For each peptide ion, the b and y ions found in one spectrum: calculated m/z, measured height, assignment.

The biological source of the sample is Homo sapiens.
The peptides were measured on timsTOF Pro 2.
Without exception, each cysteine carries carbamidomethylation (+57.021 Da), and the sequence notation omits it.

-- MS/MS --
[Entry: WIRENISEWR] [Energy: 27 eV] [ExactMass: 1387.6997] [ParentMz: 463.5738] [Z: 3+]
MZ & Relative intensity & label \\
699.357 & 9999 & b5 \\
545.275 & 7074 & y8++ \\
577.273 & 6601 & y4 \\
601.817 & 6284 & y9++ \\
607.801 & 4426 & b9++ \\
812.441 & 4228 & b6 \\
490.241 & 3755 & y3 \\
933.442 & 3320 & y7 \\
585.314 & 2529 & b4 \\
804.400 & 2529 & y6 \\
899.473 & 2292 & b7 \\
361.198 & 2174 & y2 \\
690.357 & 1937 & y5 \\

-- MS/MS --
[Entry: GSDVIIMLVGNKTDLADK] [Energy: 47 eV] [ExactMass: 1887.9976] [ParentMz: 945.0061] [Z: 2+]
MZ & Relative intensity & label \\
1417.772 & 9999 & y13 \\
961.495 & 8920 & y9 \\
472.240 & 7001 & b5 \\
262.140 & 6845 & y2 \\
359.156 & 5844 & b4 \\
585.324 & 5693 & b6 \\
829.449 & 5693 & b8 \\
1304.688 & 5615 & y12 \\
985.539 & 5385 & b10 \\
1060.563 & 4921 & y10 \\
446.261 & 4768 & y4 \\
1173.647 & 4692 & y11 \\
1627.872 & 4538 & b16 \\
904.473 & 4460 & y8 \\
716.365 & 4077 & b7 \\
1530.856 & 3462 & y14 \\
1443.751 & 3230 & b14 \\
662.336 & 3154 & y6 \\
1629.924 & 2768 & y15 \\
928.517 & 2614 & b9 \\
333.177 & 2539 & y3 \\
1328.724 & 1538 & b13 \\

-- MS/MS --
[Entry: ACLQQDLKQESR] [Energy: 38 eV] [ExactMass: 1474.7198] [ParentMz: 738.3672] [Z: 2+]
MZ & Relative intensity & label \\
1003.517 & 9999 & y8 \\
647.347 & 7719 & y5 \\
519.252 & 6957 & y4 \\
473.218 & 6845 & b4 \\
232.075 & 5976 & b2 \\
829.387 & 5219 & b7 \\

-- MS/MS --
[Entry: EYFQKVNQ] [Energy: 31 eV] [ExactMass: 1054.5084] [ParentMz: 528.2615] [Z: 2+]
MZ & Relative intensity & label \\
763.410 & 9999 & y6 \\
293.113 & 8813 & b2 \\
795.404 & 8813 & b6 \\
360.188 & 8061 & y3 \\
616.341 & 6435 & y5 \\
926.473 & 5439 & y7 \\
488.283 & 5000 & y4 \\
261.119 & 4499 & y2 \\
909.446 & 4499 & b7 \\
568.240 & 1999 & b4 \\
440.182 & 625 & b3 \\

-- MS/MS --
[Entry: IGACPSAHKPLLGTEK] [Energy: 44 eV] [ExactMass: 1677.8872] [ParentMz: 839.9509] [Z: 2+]
MZ & Relative intensity & label \\
757.445 & 9999 & y7 \\
402.181 & 9784 & b4 \\
377.203 & 8710 & y3 \\
242.150 & 8388 & b3 \\
657.302 & 8388 & b7 \\
434.225 & 7309 & y4 \\
1022.599 & 6879 & y9 \\
885.540 & 5912 & y8 \\
547.309 & 5805 & y5 \\
586.265 & 5698 & b6 \\
1277.721 & 4731 & y12 \\
1132.593 & 4516 & b11 \\
1302.699 & 4301 & b13 \\
794.361 & 3872 & b8 \\
922.456 & 3332 & b9 \\
1180.668 & 3117 & y11 \\

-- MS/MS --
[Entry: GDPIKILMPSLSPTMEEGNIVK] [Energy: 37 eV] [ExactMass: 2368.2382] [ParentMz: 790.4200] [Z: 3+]
MZ & Relative intensity & label \\
1052.581 & 9999 & b10 \\
920.465 & 8847 & b17++ \\
559.282 & 8769 & y10++ \\
1117.556 & 8612 & y10 \\
383.193 & 8075 & b4 \\
526.794 & 7382 & b10++ \\
483.278 & 7309 & b9++ \\
751.382 & 7231 & y14++ \\
1204.588 & 6923 & y11 \\
675.378 & 6000 & b13++ \\
659.372 & 5844 & y6 \\
816.902 & 5771 & y15++ \\
602.798 & 5693 & y11++ \\
868.496 & 5307 & b8 \\
1099.102 & 5307 & y20++ \\
624.372 & 4614 & b6 \\
1020.503 & 4460 & y9 \\
359.265 & 4384 & y3 \\
1252.697 & 4384 & b12 \\
919.455 & 1999 & y8 \\
737.456 & 1922 & b7 \\
788.415 & 923 & y7 \\

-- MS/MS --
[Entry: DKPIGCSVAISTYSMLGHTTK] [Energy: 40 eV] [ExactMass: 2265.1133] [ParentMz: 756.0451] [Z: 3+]
MZ & Relative intensity & label \\
656.373 & 9999 & y6 \\
519.258 & 9892 & y9++ \\
486.267 & 8817 & y4 \\
244.129 & 8388 & b2 \\
543.289 & 8388 & y5 \\
798.409 & 7094 & y15++ \\
1012.003 & 6879 & y19++ \\
857.419 & 6450 & b8 \\
454.266 & 6342 & b4 \\
928.456 & 5912 & b9 \\
874.445 & 5590 & y8 \\
1225.588 & 5268 & y11 \\
1138.556 & 5161 & y10 \\
1409.709 & 4516 & y13 \\
1041.540 & 4194 & b10 \\
1508.778 & 4194 & y14 \\
1037.508 & 2580 & y9 \\

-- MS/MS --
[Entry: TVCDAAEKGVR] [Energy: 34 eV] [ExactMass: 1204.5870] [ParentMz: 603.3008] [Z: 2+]
MZ & Relative intensity & label \\
1005.478 & 9999 & y9 \\
845.448 & 8549 & y8 \\
331.209 & 8393 & y3 \\
730.421 & 7514 & y7 \\
659.383 & 6581 & y6 \\
459.304 & 5595 & y4 \\
201.123 & 5024 & b2 \\
361.154 & 4353 & b3 \\
618.255 & 4196 & b6 \\
547.218 & 3213 & b5 \\
1031.483 & 3108 & b10 \\
588.346 & 2954 & y5 \\
747.298 & 2798 & b7 \\
476.181 & 984 & b4 \\

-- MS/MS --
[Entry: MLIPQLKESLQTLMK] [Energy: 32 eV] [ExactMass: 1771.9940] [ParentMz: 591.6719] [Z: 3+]
MZ & Relative intensity & label \\
708.400 & 9999 & y12++ \\
821.484 & 5683 & y14++ \\
691.889 & 5527 & b12++ \\
659.874 & 5000 & y11++ \\
1382.771 & 4946 & b12 \\
358.216 & 3789 & b3 \\
820.460 & 3105 & y7 \\
949.502 & 3000 & y8 \\
620.344 & 2368 & y5 \\
764.942 & 2053 & y13++ \\
492.285 & 1999 & y4 \\
1415.793 & 1737 & y12 \\
1077.597 & 1368 & y9 \\
1190.681 & 579 & y10 \\

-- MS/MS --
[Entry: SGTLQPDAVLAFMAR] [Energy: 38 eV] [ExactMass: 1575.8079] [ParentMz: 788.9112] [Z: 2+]
MZ & Relative intensity & label \\
878.492 & 9999 & y8 \\
246.108 & 9765 & b3 \\
708.386 & 8837 & y6 \\
1218.630 & 8603 & y11 \\
487.251 & 7558 & b5 \\
807.455 & 7323 & y7 \\
1090.571 & 6044 & y10 \\
377.197 & 5346 & y3 \\
770.368 & 5234 & b8 \\
993.519 & 4419 & y9 \\
869.436 & 1047 & b9 \\